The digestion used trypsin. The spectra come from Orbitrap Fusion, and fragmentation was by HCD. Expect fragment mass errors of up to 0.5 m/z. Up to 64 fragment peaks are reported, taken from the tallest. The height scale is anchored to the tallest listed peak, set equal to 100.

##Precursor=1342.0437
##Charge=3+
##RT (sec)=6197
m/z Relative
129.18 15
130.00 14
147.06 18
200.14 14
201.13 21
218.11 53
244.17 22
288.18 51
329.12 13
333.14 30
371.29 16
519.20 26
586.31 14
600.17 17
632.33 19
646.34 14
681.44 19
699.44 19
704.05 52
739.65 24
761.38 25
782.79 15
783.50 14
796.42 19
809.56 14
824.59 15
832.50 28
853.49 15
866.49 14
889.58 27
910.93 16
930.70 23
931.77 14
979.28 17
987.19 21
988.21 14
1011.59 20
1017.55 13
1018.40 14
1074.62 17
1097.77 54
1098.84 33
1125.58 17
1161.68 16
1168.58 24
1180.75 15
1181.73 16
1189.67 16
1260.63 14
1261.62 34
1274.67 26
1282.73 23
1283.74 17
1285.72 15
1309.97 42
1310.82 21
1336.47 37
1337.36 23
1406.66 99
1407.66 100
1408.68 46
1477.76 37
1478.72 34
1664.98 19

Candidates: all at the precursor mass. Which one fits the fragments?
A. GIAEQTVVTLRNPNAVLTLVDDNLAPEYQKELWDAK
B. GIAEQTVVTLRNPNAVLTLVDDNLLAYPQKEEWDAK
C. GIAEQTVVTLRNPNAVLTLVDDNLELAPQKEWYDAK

Answer: A

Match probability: 99%
Explained peaks: 1407.66 -> y11 M+1 | 1406.66 -> y11 | 218.11 -> y2 | 704.05 -> y11++ | 1309.97 -> b25++ | 1477.76 -> y12 | 1478.72 -> y12 M+1 | 1261.62 -> y33+++ | 333.14 -> y3 | 832.50 -> b16++ | 519.20 -> y4 | 1274.67 -> b24++ | 761.38 -> y6 | 1168.58 -> b11 | 739.65 -> y12++ | 930.70 -> b18-H2O++ | 1282.73 -> b12 | 987.19 -> b19-H2O++ | 201.13 -> y2-NH3 | 699.44 -> b7 | 632.33 -> y5 | 681.44 -> b7-H2O or b13-H2O++ | 147.06 -> y1 | 600.17 -> b6 | 1283.74 -> b12 M+1 | 371.29 -> b4 | 129.18 -> y1-H2O | 200.14 -> y2-H2O | 1017.55 -> y8